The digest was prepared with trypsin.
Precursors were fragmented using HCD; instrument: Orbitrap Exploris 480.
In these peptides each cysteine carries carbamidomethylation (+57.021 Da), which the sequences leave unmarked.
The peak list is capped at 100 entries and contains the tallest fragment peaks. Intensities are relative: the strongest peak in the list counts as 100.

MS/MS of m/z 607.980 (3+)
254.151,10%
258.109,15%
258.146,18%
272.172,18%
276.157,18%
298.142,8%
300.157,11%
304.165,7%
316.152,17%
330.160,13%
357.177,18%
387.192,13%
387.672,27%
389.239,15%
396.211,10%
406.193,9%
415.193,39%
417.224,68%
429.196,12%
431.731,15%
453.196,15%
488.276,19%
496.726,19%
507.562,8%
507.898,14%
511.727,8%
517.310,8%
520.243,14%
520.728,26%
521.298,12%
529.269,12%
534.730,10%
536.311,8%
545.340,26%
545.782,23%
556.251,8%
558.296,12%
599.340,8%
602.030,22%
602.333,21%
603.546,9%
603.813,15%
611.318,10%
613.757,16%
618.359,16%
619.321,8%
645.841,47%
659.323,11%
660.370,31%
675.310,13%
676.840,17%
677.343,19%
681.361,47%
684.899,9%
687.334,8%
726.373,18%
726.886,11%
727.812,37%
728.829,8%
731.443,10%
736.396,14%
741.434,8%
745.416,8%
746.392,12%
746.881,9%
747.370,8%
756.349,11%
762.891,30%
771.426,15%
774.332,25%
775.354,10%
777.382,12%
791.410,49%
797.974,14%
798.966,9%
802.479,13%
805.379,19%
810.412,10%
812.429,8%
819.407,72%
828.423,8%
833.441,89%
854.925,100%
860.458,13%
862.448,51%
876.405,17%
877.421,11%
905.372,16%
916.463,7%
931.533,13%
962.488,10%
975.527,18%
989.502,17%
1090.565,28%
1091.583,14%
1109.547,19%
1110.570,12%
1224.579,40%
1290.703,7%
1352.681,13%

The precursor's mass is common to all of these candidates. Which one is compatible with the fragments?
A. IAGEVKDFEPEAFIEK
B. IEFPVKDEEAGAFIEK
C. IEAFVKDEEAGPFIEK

Best fit: A
Matched ions (b and y): 16 for A, 4 for B and 5 for C.

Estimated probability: 99%
Matched peaks: 276.16 = y2 | 389.24 = y3 | 536.31 = y4 | 736.40 = y6 | 833.44 = y7 | 417.22 = y7 2+ | 962.49 = y8 | 1109.55 = y9 | 1224.58 = y10 | 1352.68 = y11 | 676.84 = y11 2+ | 726.37 = y12 2+ | 819.41 = y14 2+ | 854.93 = y15 2+ | 860.46 = b8 | 989.50 = b9 | 258.15 = y2-H2O | 810.41 = y14-H2O 2+ | 258.11 = int. AGE | 298.14 = int. PEA | 357.18 = int. AGEV | 520.24 = int. KDFE | 558.30 = int. PEAFI | 687.33 = int. PEAFIE | 677.34 = y11 2+ 13C